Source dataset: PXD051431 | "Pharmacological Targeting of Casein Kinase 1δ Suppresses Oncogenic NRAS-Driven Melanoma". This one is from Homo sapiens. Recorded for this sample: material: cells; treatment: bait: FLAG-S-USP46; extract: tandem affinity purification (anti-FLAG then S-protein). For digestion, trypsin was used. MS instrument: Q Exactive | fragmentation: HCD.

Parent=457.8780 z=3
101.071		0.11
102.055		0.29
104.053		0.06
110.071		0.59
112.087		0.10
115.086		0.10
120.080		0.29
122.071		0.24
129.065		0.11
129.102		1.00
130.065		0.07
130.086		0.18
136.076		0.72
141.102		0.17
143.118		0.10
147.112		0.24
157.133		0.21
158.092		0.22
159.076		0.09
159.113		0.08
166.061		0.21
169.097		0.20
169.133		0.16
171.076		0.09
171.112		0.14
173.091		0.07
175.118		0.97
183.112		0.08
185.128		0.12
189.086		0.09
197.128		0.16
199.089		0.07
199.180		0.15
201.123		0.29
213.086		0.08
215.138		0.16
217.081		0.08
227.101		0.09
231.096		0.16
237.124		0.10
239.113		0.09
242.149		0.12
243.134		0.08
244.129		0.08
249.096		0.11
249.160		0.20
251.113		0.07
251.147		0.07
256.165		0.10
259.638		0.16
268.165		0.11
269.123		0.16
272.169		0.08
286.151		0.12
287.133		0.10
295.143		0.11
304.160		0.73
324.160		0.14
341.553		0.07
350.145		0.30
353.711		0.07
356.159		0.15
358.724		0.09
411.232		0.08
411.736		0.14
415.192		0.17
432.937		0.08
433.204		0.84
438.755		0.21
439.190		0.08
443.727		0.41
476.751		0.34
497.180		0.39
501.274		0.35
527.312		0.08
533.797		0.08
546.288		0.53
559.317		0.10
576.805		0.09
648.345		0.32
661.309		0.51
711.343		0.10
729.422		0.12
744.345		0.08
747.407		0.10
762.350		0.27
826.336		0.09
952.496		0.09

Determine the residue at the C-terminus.
R, arginine.

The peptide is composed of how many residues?
11 amino acid residues.

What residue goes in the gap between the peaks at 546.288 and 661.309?
They sit 115.021 apart, and that matches aspartate (D) (residue mass 115.027).

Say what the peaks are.
175.118 → y1
304.160 → y2
433.204 → y3
546.288 → y4
661.309 → y5
166.061 → b1
497.180 → b4
249.096 → b4^2
356.159 → b6^2
826.336 → b7
158.092 → y1-NH3
286.151 → y2-H2O
287.133 → y2-NH3
415.192 → y3-H2O
744.345 → y6-H2O
102.055 → imm E
104.053 → imm M
110.071 → imm H
112.087 → imm R-NH3

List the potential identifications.
[Formyl]-HEAMITDLEER
ID confidence: good, 90%

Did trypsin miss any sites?
None.

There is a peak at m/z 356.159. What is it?
Peak m/z 356.159 -> b6^2: the first 6 residues (HEAMIT), charge 2+.

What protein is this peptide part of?
Myosin-9 (MYH9, P35579), residues 1025 to 1035.

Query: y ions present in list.
y1, y2, y3, y4 and y5.